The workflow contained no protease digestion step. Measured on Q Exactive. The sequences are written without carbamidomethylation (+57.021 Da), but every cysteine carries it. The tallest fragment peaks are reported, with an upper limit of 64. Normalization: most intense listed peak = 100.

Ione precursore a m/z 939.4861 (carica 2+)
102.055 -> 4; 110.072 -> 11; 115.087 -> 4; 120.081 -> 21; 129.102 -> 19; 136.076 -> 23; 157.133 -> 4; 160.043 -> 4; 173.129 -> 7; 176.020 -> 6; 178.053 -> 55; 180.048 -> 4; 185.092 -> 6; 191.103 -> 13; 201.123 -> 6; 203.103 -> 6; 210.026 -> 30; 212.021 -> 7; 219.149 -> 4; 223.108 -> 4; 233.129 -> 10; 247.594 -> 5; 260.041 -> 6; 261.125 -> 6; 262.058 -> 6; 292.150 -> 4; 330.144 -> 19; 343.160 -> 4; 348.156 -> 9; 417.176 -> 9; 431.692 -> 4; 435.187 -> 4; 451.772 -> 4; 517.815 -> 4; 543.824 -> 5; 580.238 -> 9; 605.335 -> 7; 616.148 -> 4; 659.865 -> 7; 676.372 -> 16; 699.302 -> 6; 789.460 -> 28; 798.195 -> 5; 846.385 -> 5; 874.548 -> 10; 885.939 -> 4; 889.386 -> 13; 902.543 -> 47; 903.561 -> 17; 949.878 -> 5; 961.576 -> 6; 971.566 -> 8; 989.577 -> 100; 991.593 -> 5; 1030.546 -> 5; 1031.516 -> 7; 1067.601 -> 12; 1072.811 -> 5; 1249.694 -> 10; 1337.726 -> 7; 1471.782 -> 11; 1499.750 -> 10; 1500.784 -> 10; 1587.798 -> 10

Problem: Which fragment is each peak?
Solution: 191.103 = y2; 292.150 = y3; 889.386 = y8; 605.335 = b5; 676.372 = b6; 789.460 = b7; 902.543 = b8; 451.772 = b8(2+); 989.577 = b9; 543.824 = b10(2+); 1249.694 = b11; 971.566 = b9-H2O; 659.865 = b12-H2O(2+); 885.939 = b16-H2O(2+); 874.548 = a8; 961.576 = a9; 173.129 = int. LS-CO; 185.092 = int. SP; 201.123 = int. LS; 203.103 = int. TT; 233.129 = int. PY-CO; 261.125 = int. PY; 330.144 = int. SPY-H2O; 348.156 = int. SPY; 435.187 = int. SPYS; 699.302 = int. PYSYST; 136.076 = immonium Y

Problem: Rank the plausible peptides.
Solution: RYTIAALLSPYSYSTTA (prob. 0.99)

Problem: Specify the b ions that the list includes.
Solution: b5, b6, b7, b8, b9, b10 and b11.